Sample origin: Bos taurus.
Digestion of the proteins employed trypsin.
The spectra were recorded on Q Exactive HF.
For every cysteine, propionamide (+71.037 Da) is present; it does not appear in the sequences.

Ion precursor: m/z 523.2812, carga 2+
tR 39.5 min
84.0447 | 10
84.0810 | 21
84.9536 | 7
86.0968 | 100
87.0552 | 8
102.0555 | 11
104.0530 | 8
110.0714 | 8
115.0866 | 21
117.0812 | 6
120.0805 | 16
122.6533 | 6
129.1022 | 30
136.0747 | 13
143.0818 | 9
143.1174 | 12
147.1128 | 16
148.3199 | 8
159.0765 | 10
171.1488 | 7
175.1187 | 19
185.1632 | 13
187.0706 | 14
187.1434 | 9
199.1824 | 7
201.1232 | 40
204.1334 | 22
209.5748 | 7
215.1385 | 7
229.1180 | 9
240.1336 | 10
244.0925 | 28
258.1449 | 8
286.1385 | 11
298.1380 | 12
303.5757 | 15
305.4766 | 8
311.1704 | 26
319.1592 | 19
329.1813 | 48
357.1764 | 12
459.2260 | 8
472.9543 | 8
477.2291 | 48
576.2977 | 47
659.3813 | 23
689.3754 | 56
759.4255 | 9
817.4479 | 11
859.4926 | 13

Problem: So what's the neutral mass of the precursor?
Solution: The value is 1044.548 Da, the product of (m/z − 1.00728) and 2.

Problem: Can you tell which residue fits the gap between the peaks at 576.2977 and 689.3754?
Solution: Taking the difference yields 113.0777, in agreement with leucine or isoleucine (L/I), residue mass 113.0841.

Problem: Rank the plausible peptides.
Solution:
- ADGILVGTDGK 99%

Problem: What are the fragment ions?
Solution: 147.1128: y1+, 204.1334: y2+, 319.1592: y3+, 477.2291: y5+, 576.2977: y6+, 689.3754: y7+, 859.4926: y9+, 187.0706: b2+, 244.0925: b3+, 357.1764: b4+, 129.1022: y1-H2O+, 159.0765: a2+, 329.1813: a4+, 240.1336: internal VGT-H2O, 258.1449: internal VGT, 286.1385: internal DGI, 84.0810: immonium K-NH3, 86.0968: immonium L/I

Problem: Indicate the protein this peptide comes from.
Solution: PDZK1-interacting protein 1 (PDZK1IP1, Q2KIP5), residues 72 to 82.

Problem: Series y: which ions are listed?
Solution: y1, y2, y3, y5, y6, y7 and y9.

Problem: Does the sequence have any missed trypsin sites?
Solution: Missed sites: 0.